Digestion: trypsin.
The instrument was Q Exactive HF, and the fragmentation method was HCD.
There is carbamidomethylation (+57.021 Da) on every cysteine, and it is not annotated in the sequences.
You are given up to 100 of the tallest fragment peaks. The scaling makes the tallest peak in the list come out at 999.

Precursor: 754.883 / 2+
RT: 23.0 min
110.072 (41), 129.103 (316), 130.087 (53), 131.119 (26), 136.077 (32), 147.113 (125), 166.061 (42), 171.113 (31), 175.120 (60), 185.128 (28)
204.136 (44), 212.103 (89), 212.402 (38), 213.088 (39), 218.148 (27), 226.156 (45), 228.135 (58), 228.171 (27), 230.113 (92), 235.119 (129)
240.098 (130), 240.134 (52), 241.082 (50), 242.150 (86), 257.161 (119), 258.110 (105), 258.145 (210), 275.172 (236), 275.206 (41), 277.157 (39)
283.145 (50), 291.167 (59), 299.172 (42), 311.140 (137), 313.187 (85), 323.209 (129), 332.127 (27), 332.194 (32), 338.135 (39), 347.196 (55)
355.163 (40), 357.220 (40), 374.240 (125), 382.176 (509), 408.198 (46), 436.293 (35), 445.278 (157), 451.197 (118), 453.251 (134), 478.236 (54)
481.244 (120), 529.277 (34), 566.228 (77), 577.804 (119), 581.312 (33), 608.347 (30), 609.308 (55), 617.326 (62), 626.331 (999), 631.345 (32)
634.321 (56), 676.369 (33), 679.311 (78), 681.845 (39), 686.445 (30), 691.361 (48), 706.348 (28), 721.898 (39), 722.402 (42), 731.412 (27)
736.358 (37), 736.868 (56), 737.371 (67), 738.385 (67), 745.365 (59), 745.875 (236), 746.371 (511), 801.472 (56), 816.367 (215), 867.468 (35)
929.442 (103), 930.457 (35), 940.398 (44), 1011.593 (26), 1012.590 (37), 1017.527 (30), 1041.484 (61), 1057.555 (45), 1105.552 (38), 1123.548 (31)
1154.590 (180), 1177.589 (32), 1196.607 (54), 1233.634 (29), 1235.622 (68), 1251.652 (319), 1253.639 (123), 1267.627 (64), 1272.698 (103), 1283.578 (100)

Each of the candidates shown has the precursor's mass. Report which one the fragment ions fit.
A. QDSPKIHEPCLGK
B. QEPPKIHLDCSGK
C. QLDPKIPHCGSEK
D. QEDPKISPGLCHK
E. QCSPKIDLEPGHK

Chosen: B (QEPPKIHLDCSGK). The b and y ions that match come to 2 for A, 17 for B, 4 for C, 4 for D and 1 for E.

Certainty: confident, 99%
Explained peaks: 110.072 -> immonium H, 129.103 -> y1-18, 130.087 -> y1-17, 147.113 -> y1, 204.136 -> y2, 226.156 -> int(PK), 230.113 -> a2, 240.098 -> b2-18, 241.082 -> b2-17, 258.110 -> b2, 291.167 -> y3, 323.209 -> int(PPK), 338.135 -> b3-17, 347.196 -> b6^2, 355.163 -> b3, 436.293 -> int(PPKI), 451.197 -> y4, 529.277 -> y9^2, 566.228 -> y5, 577.804 -> y10^2, 617.326 -> y11-18^2, 626.331 -> y11^2, 676.369 -> b6-17, 679.311 -> y6, 681.845 -> y12-18^2, 745.875 -> parent-18^2, 746.371 -> parent-17^2, 816.367 -> y7, 929.442 -> y8, 1057.555 -> y9, 1154.590 -> y10, 1233.634 -> y11-18, 1251.652 -> y11